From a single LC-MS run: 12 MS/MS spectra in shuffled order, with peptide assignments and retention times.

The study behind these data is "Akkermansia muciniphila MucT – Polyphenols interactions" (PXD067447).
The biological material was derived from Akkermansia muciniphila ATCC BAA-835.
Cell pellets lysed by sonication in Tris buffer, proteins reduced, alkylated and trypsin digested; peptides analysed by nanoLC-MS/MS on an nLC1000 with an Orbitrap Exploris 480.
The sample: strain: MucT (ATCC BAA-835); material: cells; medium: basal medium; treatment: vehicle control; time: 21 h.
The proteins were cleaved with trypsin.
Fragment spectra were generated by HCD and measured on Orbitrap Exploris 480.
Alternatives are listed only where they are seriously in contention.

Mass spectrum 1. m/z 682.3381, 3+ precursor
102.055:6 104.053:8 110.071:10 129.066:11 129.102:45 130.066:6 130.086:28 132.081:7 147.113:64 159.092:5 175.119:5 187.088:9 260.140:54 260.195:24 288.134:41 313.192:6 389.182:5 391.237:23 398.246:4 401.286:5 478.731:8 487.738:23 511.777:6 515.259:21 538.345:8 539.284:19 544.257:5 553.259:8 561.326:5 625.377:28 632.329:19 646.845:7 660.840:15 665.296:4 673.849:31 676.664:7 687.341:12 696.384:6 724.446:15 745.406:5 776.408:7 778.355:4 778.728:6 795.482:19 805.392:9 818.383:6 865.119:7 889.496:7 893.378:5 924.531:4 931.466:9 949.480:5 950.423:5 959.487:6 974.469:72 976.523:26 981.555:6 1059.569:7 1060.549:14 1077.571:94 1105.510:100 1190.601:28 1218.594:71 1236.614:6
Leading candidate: KYDEELDGNGEAVSHLLR 99%
Labelled peaks: 102.055 = E immonium; 110.071 = H immonium; 175.119 = y1; 313.192 = y5(2+); 389.182 = b3-H2O; 398.246 = y7(2+); 401.286 = y3; 538.345 = y4; 625.377 = y5; 676.664 = parent-NH3(3+); 724.446 = y6; 778.355 = b6; 795.482 = y7; 924.531 = y8; 981.555 = y9; 1077.571 = y10-H2O
Further peaks fit a co-eluting peptide: TWTSLRNDMIK, 2+, precursor 682.86. Ions: 147.113 = y1; 260.195 = y2; 288.134 = b2; 391.237 = y3; 776.408 = y6; 889.496 = y7; 974.469 = b8; 976.523 = y8; 1105.510 = b9; 1218.594 = b10
RT (min): 26.1

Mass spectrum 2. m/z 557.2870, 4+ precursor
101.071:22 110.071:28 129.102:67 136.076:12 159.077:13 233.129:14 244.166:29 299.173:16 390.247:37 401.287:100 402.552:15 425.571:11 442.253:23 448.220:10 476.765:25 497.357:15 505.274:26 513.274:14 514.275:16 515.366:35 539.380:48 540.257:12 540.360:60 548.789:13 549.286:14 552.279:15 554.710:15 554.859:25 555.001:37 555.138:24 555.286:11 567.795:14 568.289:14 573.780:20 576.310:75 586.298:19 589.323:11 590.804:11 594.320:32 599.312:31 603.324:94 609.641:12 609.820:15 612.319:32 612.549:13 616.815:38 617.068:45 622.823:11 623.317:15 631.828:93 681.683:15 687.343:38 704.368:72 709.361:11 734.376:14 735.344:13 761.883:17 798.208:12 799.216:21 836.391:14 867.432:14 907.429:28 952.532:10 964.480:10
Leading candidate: AYRESQTAKVQPYQADSRK 99%
Labelled peaks: 101.071 = Q immonium; 129.102 = y1-H2O; 136.076 = Y immonium; 390.247 = y3; 505.274 = y4; 567.795 = b10(2+); 576.310 = y5; 622.823 = b11-H2O(2+); 623.317 = b11-NH3(2+); 631.828 = b11(2+); 687.343 = y6-NH3; 704.368 = y6; 735.344 = b6; 761.883 = b13(2+); 836.391 = b7; 867.432 = y7; 907.429 = b8; 964.480 = y8
RT (min): 9.3

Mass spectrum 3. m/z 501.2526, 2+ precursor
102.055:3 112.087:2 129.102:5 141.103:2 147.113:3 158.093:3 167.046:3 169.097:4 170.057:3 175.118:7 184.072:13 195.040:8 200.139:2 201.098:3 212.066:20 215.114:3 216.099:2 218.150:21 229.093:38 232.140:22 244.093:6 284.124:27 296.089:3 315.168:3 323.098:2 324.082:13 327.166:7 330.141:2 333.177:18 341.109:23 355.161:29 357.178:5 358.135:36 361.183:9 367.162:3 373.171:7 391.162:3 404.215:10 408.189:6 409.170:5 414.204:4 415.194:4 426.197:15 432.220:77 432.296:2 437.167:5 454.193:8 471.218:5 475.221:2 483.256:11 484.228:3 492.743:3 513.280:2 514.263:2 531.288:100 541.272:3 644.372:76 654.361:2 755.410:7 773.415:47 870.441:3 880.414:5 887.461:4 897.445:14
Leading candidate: NNELVAEGR 90%
Labelled peaks: 102.055 = E immonium; 112.087 = R-NH3 immonium; 158.093 = y1-NH3; 175.118 = y1; 201.098 = a2; 212.066 = b2-NH3; 215.114 = y2-NH3; 216.099 = int. NE-CO; 229.093 = b2; 232.140 = y2; 244.093 = int. NE; 330.141 = a3; 341.109 = b3-NH3; 357.178 = int. NEL; 358.135 = b3; 361.183 = y3; 415.194 = y4-NH3; 432.220 = y4; 454.193 = b4-NH3; 471.218 = b4; 492.743 = parent-NH3(2+); 513.280 = y5-H2O; 514.263 = y5-NH3; 531.288 = y5; 644.372 = y6; 755.410 = y7-H2O; 773.415 = y7; 887.461 = y8
RT (min): 11.9

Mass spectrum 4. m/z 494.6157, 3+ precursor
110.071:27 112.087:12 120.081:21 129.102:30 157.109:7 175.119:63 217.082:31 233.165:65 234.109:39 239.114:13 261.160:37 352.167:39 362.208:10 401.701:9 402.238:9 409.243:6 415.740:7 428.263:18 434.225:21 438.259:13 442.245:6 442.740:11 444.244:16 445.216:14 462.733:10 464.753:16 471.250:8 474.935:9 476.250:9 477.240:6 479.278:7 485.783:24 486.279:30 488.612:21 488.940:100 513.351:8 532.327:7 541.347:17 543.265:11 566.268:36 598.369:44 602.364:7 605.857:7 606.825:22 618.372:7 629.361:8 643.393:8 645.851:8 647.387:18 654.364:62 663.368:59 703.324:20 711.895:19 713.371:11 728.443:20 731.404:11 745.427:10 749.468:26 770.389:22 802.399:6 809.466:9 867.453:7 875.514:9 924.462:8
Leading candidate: RLSALGPGGLNRDR 99%
Labelled peaks: 112.087 = R-NH3 immonium; 157.109 = y1-H2O; 175.119 = y1; 428.263 = b4; 434.225 = y8-NH3(2+); 442.740 = y8(2+); 462.733 = y9-NH3(2+); 471.250 = y9(2+); 488.612 = parent-H2O(3+); 488.940 = parent-NH3(3+); 513.351 = a5; 541.347 = b5; 543.265 = y4-NH3; 598.369 = b6; 606.825 = y12(2+); 645.851 = b13-NH3(2+); 654.364 = b13(2+); 663.368 = y13(2+); 713.371 = y6-NH3; 770.389 = y7-NH3; 809.466 = b9; 924.462 = y9-NH3
RT (min): 14.8

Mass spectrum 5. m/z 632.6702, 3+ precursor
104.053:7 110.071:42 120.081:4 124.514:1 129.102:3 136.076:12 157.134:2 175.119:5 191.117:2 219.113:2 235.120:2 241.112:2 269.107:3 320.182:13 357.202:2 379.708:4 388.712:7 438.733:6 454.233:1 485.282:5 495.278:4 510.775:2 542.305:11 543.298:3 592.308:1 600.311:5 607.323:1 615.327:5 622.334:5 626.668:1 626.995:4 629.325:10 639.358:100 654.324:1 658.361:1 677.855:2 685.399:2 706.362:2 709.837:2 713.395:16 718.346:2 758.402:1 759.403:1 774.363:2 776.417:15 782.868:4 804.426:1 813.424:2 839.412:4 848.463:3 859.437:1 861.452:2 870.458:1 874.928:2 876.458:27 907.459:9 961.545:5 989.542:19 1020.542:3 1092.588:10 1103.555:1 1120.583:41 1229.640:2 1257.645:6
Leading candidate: RISGEGLYIMHPGPVNR 99%
Labelled peaks: 104.053 = M immonium; 110.071 = H immonium; 136.076 = Y immonium; 175.119 = y1; 235.120 = int. HP; 241.112 = int. MH-CO; 269.107 = int. MH; 320.182 = y6(2+); 357.202 = b7(2+); 388.712 = y7(2+); 438.733 = b8(2+); 454.233 = y8(2+); 485.282 = y4; 495.278 = b9(2+); 510.775 = y9(2+); 542.305 = y5; 592.308 = y10(2+); 600.311 = b6; 622.334 = y6-NH3; 626.668 = parent-H2O(3+); 626.995 = parent-NH3(3+); 629.325 = b11(2+); 639.358 = y6; 677.855 = b12(2+); 685.399 = a7; 706.362 = b13(2+); 713.395 = b7; 776.417 = y7; 804.426 = b15(2+); 848.463 = a8; 859.437 = b8-NH3; 861.452 = b16(2+); 870.458 = y16(2+); 876.458 = b8; 907.459 = y8; 961.545 = a9; 989.542 = b9; 1020.542 = y9; 1092.588 = a10; 1103.555 = b10-NH3; 1120.583 = b10; 1229.640 = a11; 1257.645 = b11
RT (min): 23.8

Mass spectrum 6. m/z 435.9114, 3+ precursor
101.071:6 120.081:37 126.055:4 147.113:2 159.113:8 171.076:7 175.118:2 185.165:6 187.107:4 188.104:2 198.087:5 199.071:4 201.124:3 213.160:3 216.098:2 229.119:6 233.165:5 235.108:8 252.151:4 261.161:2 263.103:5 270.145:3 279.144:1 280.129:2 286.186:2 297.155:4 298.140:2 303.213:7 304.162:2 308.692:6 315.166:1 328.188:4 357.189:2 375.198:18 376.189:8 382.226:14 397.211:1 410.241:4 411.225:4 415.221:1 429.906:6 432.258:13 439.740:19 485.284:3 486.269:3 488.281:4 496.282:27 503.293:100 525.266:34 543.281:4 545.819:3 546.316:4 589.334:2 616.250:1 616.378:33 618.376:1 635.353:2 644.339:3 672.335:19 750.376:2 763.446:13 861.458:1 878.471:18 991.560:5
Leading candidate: QSVLDFIAERK 99%
Labelled peaks: 101.071 = a1; 120.081 = F immonium; 147.113 = y1; 159.113 = int. SV-CO; 185.165 = int. VL-CO; 187.107 = int. SV; 188.104 = a2; 198.087 = b2-H2O; 199.071 = b2-NH3; 201.124 = int. LD-CO; 213.160 = int. VL; 216.098 = b2; 229.119 = int. LD; 233.165 = int. FI-CO; 235.108 = int. DF-CO; 252.151 = y4(2+); 261.161 = int. FI; 263.103 = int. DF; 286.186 = y2-NH3; 297.155 = b3-H2O; 298.140 = b3-NH3; 303.213 = y2; 308.692 = y5(2+); 315.166 = b3; 328.188 = int. VLD; 357.189 = int. AER; 376.189 = int. LDF; 382.226 = y6(2+); 410.241 = b4-H2O; 411.225 = b4-NH3; 415.221 = int. SVLD; 429.906 = parent-H2O(3+); 432.258 = y3; 439.740 = y7(2+); 485.284 = y4-H2O; 486.269 = y4-NH3; 496.282 = y8(2+); 503.293 = y4; 525.266 = b5-H2O; 543.281 = b5; 545.819 = y9(2+); 546.316 = y9(2+)+i; 589.334 = y10(2+); 616.378 = y5; 672.335 = b6-H2O; 763.446 = y6; 878.471 = y7; 991.560 = y8
RT (min): 33.0

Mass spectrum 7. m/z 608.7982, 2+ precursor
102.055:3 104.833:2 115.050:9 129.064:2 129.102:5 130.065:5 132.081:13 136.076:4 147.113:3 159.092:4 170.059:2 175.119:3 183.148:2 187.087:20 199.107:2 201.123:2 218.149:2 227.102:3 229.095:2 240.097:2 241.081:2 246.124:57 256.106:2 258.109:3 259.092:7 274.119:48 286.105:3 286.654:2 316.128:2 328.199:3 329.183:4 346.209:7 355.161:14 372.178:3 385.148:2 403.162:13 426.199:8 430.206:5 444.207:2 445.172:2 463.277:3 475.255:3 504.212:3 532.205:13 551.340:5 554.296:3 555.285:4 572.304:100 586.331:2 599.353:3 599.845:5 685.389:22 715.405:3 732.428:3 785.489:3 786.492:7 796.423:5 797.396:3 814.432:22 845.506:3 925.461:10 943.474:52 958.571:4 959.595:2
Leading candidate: SWEEIPEQAK 99%
Labelled peaks: 102.055 = E immonium; 129.102 = y1-H2O; 147.113 = y1; 159.092 = W immonium; 199.107 = int. PE-CO; 201.123 = y2-NH3; 218.149 = y2; 227.102 = int. PE; 240.097 = int. EQ-H2O; 241.081 = int. EE-H2O; 246.124 = a2; 256.106 = b2-H2O; 258.109 = int. EQ; 259.092 = int. EE; 274.119 = b2; 286.654 = y5(2+); 316.128 = int. WE; 328.199 = y3-H2O; 329.183 = y3-NH3; 346.209 = y3; 355.161 = int. PEQ; 372.178 = int. EEI; 385.148 = b3-H2O; 403.162 = b3; 426.199 = int. PEQA; 445.172 = int. WEE; 475.255 = y4; 504.212 = a4; 532.205 = b4; 554.296 = y5-H2O; 572.304 = y5; 685.389 = y6; 796.423 = y7-H2O; 814.432 = y7; 925.461 = y8-H2O; 943.474 = y8
RT (min): 23.6

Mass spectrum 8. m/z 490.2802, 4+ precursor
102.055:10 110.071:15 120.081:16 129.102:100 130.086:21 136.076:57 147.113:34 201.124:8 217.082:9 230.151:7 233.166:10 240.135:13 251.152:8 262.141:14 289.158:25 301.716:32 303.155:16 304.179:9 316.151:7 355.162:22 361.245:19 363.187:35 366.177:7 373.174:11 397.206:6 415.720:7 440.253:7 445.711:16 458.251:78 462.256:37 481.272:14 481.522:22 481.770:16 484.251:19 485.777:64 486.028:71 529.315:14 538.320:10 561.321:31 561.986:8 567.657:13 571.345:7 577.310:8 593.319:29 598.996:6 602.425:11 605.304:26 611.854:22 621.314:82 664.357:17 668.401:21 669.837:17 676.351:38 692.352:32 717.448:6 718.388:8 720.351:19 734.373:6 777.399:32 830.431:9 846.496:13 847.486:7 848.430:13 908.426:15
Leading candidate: EKDIHLFTKEDLKTLK 99%
Labelled peaks: 102.055 = a1; 110.071 = H immonium; 120.081 = F immonium; 129.102 = y1-H2O; 130.086 = y1-NH3; 147.113 = y1; 230.151 = a2; 240.135 = b2-H2O; 301.716 = y5(2+); 303.155 = b5-H2O(2+); 355.162 = b3-H2O; 361.245 = y3; 366.177 = int. DIH; 373.174 = b3; 484.251 = b8-NH3(2+); 485.777 = parent-H2O(4+); 486.028 = parent-NH3(4+); 529.315 = y13(3+); 538.320 = y9(2+); 567.657 = y14(3+); 602.425 = y5; 605.304 = b5-H2O; 611.854 = y10(2+); 668.401 = y11(2+); 669.837 = b11-H2O(2+); 717.448 = y6; 718.388 = b6-H2O; 846.496 = y7
Further peaks fit a co-eluting peptide: RFPGYATDVVTDK, 3+, precursor 490.25. Ions: 262.141 = y2; 304.179 = b2; 363.187 = y3; 458.251 = b4; 462.256 = y4; 561.321 = y5; 621.314 = b5; 676.351 = y6; 692.352 = b6; 777.399 = y7; 908.426 = b8
RT (min): 22.0

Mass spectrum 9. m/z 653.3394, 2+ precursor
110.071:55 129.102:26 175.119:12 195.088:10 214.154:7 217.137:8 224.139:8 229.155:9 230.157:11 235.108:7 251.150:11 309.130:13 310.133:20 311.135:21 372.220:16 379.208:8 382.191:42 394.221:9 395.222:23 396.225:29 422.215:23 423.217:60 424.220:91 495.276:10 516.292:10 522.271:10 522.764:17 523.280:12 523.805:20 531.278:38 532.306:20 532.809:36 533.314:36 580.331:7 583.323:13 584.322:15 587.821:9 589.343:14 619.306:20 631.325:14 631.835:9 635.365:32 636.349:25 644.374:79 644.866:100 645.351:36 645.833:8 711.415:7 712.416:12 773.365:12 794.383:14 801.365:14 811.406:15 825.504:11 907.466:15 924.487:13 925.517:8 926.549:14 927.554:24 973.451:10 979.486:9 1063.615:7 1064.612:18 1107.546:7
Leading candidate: MLHLYDTRTR 99%
Labelled peaks: 110.071 = H immonium; 175.119 = y1; 217.137 = a2; 382.191 = b3; 495.276 = b4; 516.292 = y4-NH3; 522.271 = y8-H2O(2+); 522.764 = y8-NH3(2+); 531.278 = y8(2+); 533.314 = y4; 587.821 = y9(2+); 773.365 = b6; 794.383 = y6-NH3; 811.406 = y6; 907.466 = y7-NH3; 924.487 = y7
RT (min): 16.8

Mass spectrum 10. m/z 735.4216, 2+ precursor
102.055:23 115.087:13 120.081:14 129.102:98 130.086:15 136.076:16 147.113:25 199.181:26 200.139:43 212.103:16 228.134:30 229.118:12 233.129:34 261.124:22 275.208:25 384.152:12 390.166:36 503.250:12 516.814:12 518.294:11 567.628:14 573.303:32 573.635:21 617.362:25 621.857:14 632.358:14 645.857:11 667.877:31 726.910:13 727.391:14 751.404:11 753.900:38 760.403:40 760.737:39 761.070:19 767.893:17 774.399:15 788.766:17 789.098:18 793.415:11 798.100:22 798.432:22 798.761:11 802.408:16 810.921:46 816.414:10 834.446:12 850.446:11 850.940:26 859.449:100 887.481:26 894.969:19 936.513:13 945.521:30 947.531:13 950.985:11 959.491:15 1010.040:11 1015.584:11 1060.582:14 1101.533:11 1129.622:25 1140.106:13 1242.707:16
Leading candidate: NIINKIEQEQLK 99%
Labelled peaks: 102.055 = E immonium; 129.102 = y1-H2O; 130.086 = y1-NH3; 147.113 = y1; 200.139 = a2; 228.134 = b2; 621.857 = y10(2+); 726.910 = parent-NH3(2+); 774.399 = y6; 887.481 = y7; 936.513 = b8-NH3; 1015.584 = y8; 1129.622 = y9; 1242.707 = y10
RT (min): 27.4

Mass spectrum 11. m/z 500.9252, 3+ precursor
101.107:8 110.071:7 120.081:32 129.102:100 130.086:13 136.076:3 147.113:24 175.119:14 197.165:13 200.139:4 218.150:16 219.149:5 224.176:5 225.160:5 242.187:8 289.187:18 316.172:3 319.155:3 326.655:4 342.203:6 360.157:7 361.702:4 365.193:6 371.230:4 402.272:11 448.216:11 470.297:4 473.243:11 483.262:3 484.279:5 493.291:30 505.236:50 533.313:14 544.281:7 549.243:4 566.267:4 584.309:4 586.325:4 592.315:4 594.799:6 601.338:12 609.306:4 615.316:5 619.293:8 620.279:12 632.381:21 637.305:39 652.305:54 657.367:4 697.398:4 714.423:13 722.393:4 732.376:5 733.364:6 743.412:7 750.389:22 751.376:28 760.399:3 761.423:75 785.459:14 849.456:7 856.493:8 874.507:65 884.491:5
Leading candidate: QVHSNAIVFGGTDR 99%
Labelled peaks: 110.071 = H immonium; 120.081 = F immonium; 175.119 = y1; 200.139 = a2; 319.155 = b6(2+); 326.655 = y6(2+); 365.193 = b3; 448.216 = y4; 505.236 = y5; 549.243 = b5-NH3; 566.267 = b5; 609.306 = a6; 619.293 = b6-H2O; 620.279 = b6-NH3; 637.305 = b6; 652.305 = y6; 722.393 = a7; 732.376 = b7-H2O; 733.364 = b7-NH3; 750.389 = b7; 751.376 = y7; 849.456 = b8
Further peaks fit a co-eluting peptide: KLEVMIAAK, 2+, precursor 501.81. Ions: 147.113 = y1; 218.150 = y2; 242.187 = b2; 289.187 = y3; 371.230 = b3; 402.272 = y4; 470.297 = b4; 533.313 = y5; 601.338 = b5; 632.381 = y6; 714.423 = b6; 761.423 = y7; 785.459 = b7; 856.493 = b8; 874.507 = y8
RT (min): 18.6

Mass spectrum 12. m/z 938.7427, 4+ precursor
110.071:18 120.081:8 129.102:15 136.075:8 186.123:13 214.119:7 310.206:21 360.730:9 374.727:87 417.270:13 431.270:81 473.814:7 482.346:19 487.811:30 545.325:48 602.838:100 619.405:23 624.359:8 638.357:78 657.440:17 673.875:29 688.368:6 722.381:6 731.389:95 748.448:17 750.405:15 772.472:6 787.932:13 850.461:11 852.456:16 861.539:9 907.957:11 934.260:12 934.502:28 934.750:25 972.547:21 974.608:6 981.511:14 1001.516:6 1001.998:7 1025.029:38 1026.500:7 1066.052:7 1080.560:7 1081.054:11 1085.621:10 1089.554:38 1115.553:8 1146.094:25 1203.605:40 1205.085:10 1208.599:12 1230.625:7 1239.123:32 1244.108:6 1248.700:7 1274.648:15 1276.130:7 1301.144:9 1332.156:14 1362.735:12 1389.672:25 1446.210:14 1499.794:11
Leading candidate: RVILHELLDDAADLESFDTVHNYIAEDQIIRK 99%
Labelled peaks: 110.071 = H immonium; 120.081 = b2-NH3(2+); 129.102 = y1-H2O; 136.075 = Y immonium; 310.206 = b5(2+); 374.727 = b6(2+); 431.270 = b7(2+); 482.346 = b4; 487.811 = b8(2+); 545.325 = b9(2+); 602.838 = b10(2+); 619.405 = b5; 638.357 = b11(2+); 657.440 = y5; 673.875 = b12(2+); 722.381 = b13-H2O(2+); 731.389 = b13(2+); 748.448 = b6; 750.405 = y12(2+); 772.472 = y6; 787.932 = b14(2+); 850.461 = y14(2+); 852.456 = b15(2+); 861.539 = b7; 972.547 = y8; 974.608 = b8; 981.511 = y16(2+); 1025.029 = y17(2+); 1085.621 = y9; 1089.554 = y18(2+); 1146.094 = y19(2+); 1203.605 = y20(2+); 1239.123 = y21(2+); 1244.108 = b22-NH3(2+); 1248.700 = y10; 1274.648 = y22(2+); 1332.156 = y23(2+); 1362.735 = y11; 1389.672 = y24(2+); 1446.210 = y25(2+); 1499.794 = y12
RT (min): 42.6